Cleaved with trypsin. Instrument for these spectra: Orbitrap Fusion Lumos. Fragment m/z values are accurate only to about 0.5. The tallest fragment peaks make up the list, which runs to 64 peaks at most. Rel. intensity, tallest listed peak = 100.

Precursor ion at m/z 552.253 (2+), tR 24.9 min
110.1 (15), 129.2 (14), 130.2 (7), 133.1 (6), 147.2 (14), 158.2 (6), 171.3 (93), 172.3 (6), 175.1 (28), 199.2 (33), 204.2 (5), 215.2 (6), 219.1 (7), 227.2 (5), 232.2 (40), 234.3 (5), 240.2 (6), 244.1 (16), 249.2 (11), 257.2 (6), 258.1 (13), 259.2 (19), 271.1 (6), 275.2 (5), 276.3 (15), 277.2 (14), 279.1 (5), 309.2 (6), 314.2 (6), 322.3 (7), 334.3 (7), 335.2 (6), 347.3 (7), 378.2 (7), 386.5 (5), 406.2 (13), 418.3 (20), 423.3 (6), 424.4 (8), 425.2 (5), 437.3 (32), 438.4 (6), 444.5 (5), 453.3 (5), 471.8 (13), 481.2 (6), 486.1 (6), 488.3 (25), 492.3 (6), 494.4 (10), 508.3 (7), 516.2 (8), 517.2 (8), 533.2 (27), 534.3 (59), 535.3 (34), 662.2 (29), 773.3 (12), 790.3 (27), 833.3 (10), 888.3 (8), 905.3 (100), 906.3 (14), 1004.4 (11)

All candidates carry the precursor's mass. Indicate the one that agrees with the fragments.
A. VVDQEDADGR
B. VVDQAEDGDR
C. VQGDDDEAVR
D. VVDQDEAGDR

Chosen: A (VVDQEDADGR).

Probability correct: 0.99
Ions assigned:
175.1	y1
232.2	y2
347.3	y3
418.3	y4
533.2	y5
662.2	y6
790.3	y7
905.3	y8
453.3	y8++
1004.4	y9
199.2	b2
314.2	b3
158.2	y1-NH3
215.2	y2-NH3
516.2	y5-NH3
258.1	y5-H2O++
773.3	y7-NH3
888.3	y8-NH3
424.4	b4-H2O
171.3	a2
906.3	y8 isotope